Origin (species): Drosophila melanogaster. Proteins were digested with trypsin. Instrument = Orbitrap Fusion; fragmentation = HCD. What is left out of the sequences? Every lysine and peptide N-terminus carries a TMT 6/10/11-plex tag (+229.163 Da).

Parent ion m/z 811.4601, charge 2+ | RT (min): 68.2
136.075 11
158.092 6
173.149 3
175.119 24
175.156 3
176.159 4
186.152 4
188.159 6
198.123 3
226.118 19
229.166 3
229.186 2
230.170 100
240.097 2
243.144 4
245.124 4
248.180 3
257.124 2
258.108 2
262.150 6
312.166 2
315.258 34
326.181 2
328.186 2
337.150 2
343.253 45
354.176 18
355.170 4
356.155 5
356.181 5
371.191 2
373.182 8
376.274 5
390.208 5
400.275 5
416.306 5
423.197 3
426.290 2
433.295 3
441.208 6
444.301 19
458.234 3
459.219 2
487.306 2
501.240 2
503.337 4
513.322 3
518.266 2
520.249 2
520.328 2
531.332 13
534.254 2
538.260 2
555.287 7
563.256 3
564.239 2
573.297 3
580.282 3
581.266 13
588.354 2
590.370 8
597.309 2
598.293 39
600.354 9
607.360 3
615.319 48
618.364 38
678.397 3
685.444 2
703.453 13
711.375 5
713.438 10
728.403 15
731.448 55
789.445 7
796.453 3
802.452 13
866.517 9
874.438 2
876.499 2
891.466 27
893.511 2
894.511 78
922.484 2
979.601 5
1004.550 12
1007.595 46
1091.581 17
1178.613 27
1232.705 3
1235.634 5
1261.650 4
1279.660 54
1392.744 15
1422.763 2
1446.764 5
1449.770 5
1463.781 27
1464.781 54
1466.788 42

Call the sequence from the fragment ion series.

Precursor at m/z 811.4601 and 2+, hence neutral mass 1620.906 Da.

y series from the C-terminal end, starting value H2O + H+ (19.018):
y1 175.119: +156.101 = R
y2 262.150: +87.031 = S
y3 390.208: +128.058 = Q
y4 518.266: +128.058 = Q
y5 615.319: +97.053 = P
y6 728.403: +113.084 = L/I
y7 891.466: +163.063 = Y
y8 1004.550: +113.084 = L/I
y9 1091.581: +87.031 = S
y10 1178.613: +87.032 = S
y11 1279.660: +101.047 = T
Taking the last y ion from MH+ leaves 342.25 = L/I with the terminal +229.16

Start at 1.007 (a proton) and follow the b series from the N-terminus:
b1 343.253: +342.246 = L/I with the terminal +229.16
b2 444.301: +101.048 = T
b3 531.332: +87.031 = S
b4 618.364: +87.032 = S
b5 731.448: +113.084 = L/I
b6 894.511: +163.063 = Y
b7 1007.595: +113.084 = L/I
b9 1232.705: +225.110 = a gap, perhaps P + Q
Gap between the last b ion and the whole peptide (MH+, less water): 371.20 = residues left unassigned

The peptide assignment is LTSSIYLPQQSR, for which the calculated mass is 1620.904 Da. The steps do not tell L from I, so the letters chosen there are not shown by the ladders.

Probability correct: 99%
Annotated peaks: 175.119 -> y1; 262.150 -> y2; 390.208 -> y3; 518.266 -> y4; 615.319 -> y5; 728.403 -> y6; 891.466 -> y7; 1004.550 -> y8; 1091.581 -> y9; 1178.613 -> y10; 1279.660 -> y11; 343.253 -> b1; 444.301 -> b2; 531.332 -> b3; 618.364 -> b4; 731.448 -> b5; 894.511 -> b6; 1007.595 -> b7; 1232.705 -> b9; 158.092 -> y1-NH3; 245.124 -> y2-NH3; 373.182 -> y3-NH3; 501.240 -> y4-NH3; 597.309 -> y5-H2O; 598.293 -> y5-NH3; 711.375 -> y6-NH3; 874.438 -> y7-NH3; 1261.650 -> y11-H2O; 426.290 -> b2-H2O; 513.322 -> b3-H2O; 600.354 -> b4-H2O; 713.438 -> b5-H2O; 876.499 -> b6-H2O; 315.258 -> a1; 416.306 -> a2; 503.337 -> a3; 590.370 -> a4; 703.453 -> a5; 866.517 -> a6; 979.601 -> a7; 802.452 -> prec-H2O 2+; 198.123 -> int. PQ-CO; 226.118 -> int. PQ; 257.124 -> int. QQ; 354.176 -> int. PQQ; 441.208 -> int. PQQS; 136.075 -> imm(Y); 230.170 -> whole tag